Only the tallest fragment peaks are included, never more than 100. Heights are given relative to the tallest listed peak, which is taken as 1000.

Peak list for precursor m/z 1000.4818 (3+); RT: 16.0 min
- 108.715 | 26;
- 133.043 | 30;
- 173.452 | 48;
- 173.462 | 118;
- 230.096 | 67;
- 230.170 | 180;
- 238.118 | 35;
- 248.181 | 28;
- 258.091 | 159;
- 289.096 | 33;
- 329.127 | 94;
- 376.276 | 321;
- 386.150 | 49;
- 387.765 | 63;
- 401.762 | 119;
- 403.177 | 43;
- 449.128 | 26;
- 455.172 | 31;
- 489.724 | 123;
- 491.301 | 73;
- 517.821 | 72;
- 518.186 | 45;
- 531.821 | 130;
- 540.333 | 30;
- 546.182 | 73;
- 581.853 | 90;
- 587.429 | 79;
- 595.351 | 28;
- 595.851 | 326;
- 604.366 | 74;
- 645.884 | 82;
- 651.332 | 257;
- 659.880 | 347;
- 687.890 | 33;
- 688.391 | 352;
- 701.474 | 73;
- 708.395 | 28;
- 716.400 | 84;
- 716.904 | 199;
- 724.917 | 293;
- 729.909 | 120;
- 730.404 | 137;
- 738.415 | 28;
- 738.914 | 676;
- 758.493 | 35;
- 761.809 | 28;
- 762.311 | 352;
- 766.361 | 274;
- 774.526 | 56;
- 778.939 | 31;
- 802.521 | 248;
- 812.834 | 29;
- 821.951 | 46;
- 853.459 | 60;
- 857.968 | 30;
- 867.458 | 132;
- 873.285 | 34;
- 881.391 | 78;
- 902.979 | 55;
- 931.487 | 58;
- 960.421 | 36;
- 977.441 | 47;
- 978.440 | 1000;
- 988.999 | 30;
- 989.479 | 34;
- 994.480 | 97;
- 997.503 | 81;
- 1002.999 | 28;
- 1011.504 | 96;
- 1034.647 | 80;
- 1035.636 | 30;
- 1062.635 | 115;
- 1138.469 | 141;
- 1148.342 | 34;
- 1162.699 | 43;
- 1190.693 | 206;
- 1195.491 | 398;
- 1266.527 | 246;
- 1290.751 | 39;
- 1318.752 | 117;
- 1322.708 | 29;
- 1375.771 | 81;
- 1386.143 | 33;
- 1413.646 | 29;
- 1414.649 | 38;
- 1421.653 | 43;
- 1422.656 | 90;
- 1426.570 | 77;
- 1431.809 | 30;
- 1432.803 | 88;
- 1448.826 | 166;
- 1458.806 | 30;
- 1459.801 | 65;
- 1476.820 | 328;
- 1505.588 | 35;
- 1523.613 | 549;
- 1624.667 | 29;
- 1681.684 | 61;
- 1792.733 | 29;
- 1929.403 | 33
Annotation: 376.276 -> y1, 491.301 -> y2, 651.332 -> y3, 766.361 -> y4, 881.391 -> y5, 978.440 -> y6, 489.724 -> y6 2+, 1138.469 -> y7, 1195.491 -> y8, 1266.527 -> y9, 1426.570 -> y10, 1523.613 -> y11, 762.311 -> y11 2+, 1624.667 -> y12, 812.834 -> y12 2+, 1681.684 -> y13, 587.429 -> b1, 701.474 -> b2, 802.521 -> b3, 401.762 -> b3 2+, 1062.635 -> b5, 531.821 -> b5 2+, 1190.693 -> b6, 595.851 -> b6 2+, 1318.752 -> b7, 659.880 -> b7 2+, 1375.771 -> b8, 688.391 -> b8 2+, 1476.820 -> b9, 738.914 -> b9 2+, 867.458 -> b11 2+, 902.979 -> b12 2+, 931.487 -> b13 2+, 1011.504 -> b14 2+, 1458.806 -> b9-H2O, 1459.801 -> b9-NH3, 729.909 -> b9-H2O 2+, 730.404 -> b9-NH3 2+, 774.526 -> a3, 1034.647 -> a5, 1162.699 -> a6, 1290.751 -> a7, 1448.826 -> a9, 994.480 -> prec-H2O 3+, 230.096 -> internal PC(cam)-CO, 258.091 -> internal PC(cam), 289.096 -> internal C(cam)AG, 329.127 -> internal PC(cam)A, 386.150 -> internal PC(cam)AG, 449.128 -> internal C(cam)AGC(cam), 546.182 -> internal PC(cam)AGC(cam), 133.043 -> immonium C(cam), 230.170 -> cleaved tag
Candidates, best first: {"(tmt)-K(tmt)NTPYQQGTPC(cam)AGC(cam)PDDC(cam)DK(tmt)": "very strong, 99%"}
Modifications: a TMT 6/10/11-plex tag on the N-terminus, a TMT 6/10/11-plex tag on K1, carbamidomethylation on C11, carbamidomethylation on C14, carbamidomethylation on C18 and a TMT 6/10/11-plex tag on K20
Bonds covered: 18 of 19
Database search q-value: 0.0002
From protein: Cysteine-rich secretory protein 2 (CRISP2, P16562)

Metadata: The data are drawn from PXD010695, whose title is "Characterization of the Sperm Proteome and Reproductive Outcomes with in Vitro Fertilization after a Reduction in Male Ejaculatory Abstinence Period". In terms of species, the sample is from Homo sapiens. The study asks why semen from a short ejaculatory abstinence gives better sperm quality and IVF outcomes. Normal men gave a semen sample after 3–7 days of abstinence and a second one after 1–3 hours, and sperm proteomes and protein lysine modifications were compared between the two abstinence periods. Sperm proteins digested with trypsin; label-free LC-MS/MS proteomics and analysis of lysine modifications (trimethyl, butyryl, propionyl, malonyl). Recorded for this sample: material: sperm from semen; clinical group: normal. Protease: trypsin. These are HCD spectra acquired on Orbitrap Fusion.